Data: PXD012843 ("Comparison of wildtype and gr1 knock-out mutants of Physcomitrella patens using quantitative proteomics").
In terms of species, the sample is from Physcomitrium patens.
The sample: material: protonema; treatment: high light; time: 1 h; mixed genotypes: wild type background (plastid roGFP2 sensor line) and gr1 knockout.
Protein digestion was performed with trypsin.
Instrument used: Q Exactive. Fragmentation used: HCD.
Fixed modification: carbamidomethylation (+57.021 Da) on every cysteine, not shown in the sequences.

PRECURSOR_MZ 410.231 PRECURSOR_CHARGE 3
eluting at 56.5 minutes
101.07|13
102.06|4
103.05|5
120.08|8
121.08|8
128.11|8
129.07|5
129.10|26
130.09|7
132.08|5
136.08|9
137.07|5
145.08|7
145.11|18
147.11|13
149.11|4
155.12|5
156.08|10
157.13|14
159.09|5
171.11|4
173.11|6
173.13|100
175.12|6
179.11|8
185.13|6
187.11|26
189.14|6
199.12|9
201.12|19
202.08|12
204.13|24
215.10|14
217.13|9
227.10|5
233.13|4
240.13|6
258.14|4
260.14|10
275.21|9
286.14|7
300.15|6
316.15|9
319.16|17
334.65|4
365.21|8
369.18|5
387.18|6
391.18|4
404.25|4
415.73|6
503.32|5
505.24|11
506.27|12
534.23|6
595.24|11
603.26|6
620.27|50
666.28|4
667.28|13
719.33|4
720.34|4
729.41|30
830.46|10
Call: IADVTPEVEKK, probability 0.99
Modifications: none | Chemical formula: C54H93N13O19 | Backbone bonds with an ion: 8 of 10 | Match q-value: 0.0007 | Measured neutral mass: 1227.671 Da | Order not shown by the fragments: I1-A2, P6-E7
Matched peaks: 102.06: imm(E) | 129.10: y1-H2O | 130.09: y1-NH3 | 147.11: y1 | 157.13: a2 | 185.13: b2 | 275.21: y2 | 300.15: b3 | 365.21: y6++ | 404.25: y3 | 415.73: y7++ | 503.32: y4 | 729.41: y6 | 830.46: y7